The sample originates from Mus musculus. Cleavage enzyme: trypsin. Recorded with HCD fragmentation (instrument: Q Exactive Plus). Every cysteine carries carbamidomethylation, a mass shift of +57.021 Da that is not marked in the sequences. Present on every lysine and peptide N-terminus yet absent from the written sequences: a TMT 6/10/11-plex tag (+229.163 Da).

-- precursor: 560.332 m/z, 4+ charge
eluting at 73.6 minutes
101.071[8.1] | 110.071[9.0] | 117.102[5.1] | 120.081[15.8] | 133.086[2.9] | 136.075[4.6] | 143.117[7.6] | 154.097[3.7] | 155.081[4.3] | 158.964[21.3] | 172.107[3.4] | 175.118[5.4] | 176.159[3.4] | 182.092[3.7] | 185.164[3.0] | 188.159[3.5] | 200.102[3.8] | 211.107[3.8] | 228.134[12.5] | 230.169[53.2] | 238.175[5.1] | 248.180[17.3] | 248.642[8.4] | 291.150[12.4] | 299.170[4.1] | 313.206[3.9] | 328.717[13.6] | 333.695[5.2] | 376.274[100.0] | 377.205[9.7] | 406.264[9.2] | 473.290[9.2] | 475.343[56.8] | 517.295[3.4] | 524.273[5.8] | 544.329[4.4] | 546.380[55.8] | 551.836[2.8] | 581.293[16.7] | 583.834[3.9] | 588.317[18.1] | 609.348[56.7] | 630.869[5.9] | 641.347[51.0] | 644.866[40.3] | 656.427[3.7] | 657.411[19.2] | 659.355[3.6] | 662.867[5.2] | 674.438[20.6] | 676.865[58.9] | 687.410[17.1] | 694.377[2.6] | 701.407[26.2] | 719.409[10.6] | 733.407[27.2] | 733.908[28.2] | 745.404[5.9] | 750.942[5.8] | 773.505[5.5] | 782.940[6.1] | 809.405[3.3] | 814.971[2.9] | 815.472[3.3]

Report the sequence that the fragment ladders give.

The 4+ precursor at m/z 560.332 corresponds to a neutral mass of 2237.299 Da.

Starting from water plus a proton (19.018), the y series reads from the C-terminus:
y1 376.274: +357.256 = K(+229.16)
y2 475.343: +99.069 = V
y3 546.380: +71.037 = A
y4 674.438: +128.058 = Q
y5 773.505: +99.067 = V
Difference between MH+ and the last y ion: 1464.80 = a gap, left open

b ladder, starting at 1.007 for a proton, read from the N-terminus:
b1 377.205: +376.198 = M(+15.99) with the terminal +229.16
b2 524.273: +147.068 = F
b3 581.293: +57.020 = G
b4 694.377: +113.084 = L/I
b5 809.405: +115.028 = D

Joining the ladders at b 809.405 and y 773.505: 656.40 = a gap, left open

So far the sequence reads M[+15.9949]FGLD{656.40}VQAVK, with masses in place of the unread parts. Each L may be isoleucine.

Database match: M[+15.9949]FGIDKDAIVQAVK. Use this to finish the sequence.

The gap of 656.40 is K[+229.1629]DAI, calculated 656.406.
Whole peptide: calculated 2237.306 Da, measured 2237.299.

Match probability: 99%
Fragment matches: imm. Q at 101.071 | imm. F at 120.081 | QA-CO internal at 172.107 | QA internal at 200.102 | VQ internal at 228.134 | intact tag at 230.169 | y2++ at 238.175 | VQA internal at 299.170 | y1 at 376.274 | b1 at 377.205 | DK internal at 473.290 | y2 at 475.343 | b3-CH4SO at 517.295 | b2 at 524.273 | precursor-CH4SO++++ at 544.329 | y3 at 546.380 | b3 at 581.293 | b6++ at 583.834 | DKD internal at 588.317 | b7++ at 641.347 | y4-H2O at 656.427 | y4-NH3 at 657.411 | DKDA internal at 659.355 | y4 at 674.438 | b8++ at 676.865 | b4 at 694.377 | b9++ at 733.407 | b9++ isotope at 733.908 | b5-CH4SO at 745.404 | y5 at 773.505 | b10++ at 782.940 | b5 at 809.405